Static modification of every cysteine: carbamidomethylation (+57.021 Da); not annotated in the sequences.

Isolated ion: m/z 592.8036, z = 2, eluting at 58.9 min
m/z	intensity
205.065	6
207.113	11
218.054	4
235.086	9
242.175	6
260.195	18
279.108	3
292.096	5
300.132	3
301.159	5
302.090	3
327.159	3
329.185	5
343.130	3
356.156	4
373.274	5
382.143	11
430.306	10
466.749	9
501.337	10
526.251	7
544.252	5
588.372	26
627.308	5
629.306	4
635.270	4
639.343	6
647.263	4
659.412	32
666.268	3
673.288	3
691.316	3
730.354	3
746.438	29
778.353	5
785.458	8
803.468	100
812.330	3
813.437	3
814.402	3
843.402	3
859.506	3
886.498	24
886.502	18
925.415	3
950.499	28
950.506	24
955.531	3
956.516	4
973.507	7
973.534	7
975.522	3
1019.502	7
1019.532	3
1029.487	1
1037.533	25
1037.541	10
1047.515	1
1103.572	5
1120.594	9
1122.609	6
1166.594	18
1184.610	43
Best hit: FSM(+15.99)GSASAGIIK
Match probability: 99%
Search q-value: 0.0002 | Protein match: Complex I assembly factor ACAD9, mitochondrial (acad9.S, Q6DDF2) | Precursor neutral mass: 1183.593 Da | Order not shown by the fragments: I11-K12
Peak assignments:
- 260.195: y2
- 373.274: y3
- 430.306: y4
- 501.337: y5
- 588.372: y6
- 659.412: y7
- 746.438: y8
- 803.468: y9
- 950.499: y10
- 1037.533: y11
- 382.143: b3
- 812.330: b9
- 925.415: b10
- 785.458: y9-18
- 886.502: y10-64
- 466.749: y10-18^2+
- 973.534: y11-64
- 1019.532: y11-18
- 666.268: b7-18
- 207.113: a2
- 205.065: int. M(+15.99)G
- 292.096: int. SM(+15.99)G
- 329.185: int. SAGI

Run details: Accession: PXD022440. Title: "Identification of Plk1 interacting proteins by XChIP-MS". Sample source (organism): Xenopus laevis. Sample details: material: chromatin immunoprecipitate from sperm nuclei replicated in egg extract; extract: formaldehyde cross-linked chromatin immunoprecipitation, in-gel tryptic digest. The protease used was trypsin. Instrument: TripleTOF 4600.